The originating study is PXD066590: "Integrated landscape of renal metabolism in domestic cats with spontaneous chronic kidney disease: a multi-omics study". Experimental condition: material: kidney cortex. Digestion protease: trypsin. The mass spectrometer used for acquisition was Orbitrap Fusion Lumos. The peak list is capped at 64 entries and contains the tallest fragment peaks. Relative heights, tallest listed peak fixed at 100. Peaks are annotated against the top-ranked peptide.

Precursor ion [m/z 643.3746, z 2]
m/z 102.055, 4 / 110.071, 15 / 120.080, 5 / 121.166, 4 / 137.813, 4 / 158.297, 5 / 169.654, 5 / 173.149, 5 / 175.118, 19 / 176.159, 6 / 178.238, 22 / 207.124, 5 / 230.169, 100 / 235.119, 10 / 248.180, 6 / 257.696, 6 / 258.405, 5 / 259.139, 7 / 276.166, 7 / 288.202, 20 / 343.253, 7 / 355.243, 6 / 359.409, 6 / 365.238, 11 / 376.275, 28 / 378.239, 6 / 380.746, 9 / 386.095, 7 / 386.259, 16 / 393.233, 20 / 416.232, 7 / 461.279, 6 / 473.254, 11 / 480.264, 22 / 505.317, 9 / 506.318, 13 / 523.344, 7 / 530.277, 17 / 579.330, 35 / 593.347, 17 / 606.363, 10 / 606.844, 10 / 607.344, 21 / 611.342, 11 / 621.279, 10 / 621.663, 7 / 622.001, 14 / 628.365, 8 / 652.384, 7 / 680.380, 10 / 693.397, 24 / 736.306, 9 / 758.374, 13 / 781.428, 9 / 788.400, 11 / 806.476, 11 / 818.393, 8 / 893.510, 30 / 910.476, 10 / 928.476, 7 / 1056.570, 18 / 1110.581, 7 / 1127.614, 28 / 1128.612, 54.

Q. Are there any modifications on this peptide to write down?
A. Yes. On the peptide: a TMT 6/10/11-plex tag on the N-terminus and a TMT 6/10/11-plex tag on K7.

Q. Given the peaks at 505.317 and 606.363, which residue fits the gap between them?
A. The match is threonine (T): gap 101.046, residue mass 101.048.

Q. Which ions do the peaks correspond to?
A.
- 102.055: imm E
- 230.169: whole tag
- 365.238: a1
- 376.275: y1
- 393.233: b1
- 480.264: b2
- 505.317: y2
- 593.347: b3
- 606.363: y3
- 652.384: a4
- 680.380: b4
- 693.397: y4
- 781.428: b5
- 806.476: y5
- 893.510: y6
- 910.476: b6

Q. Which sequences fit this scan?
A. [TMT6plex]-YSISTEK[TMT6plex], 0.98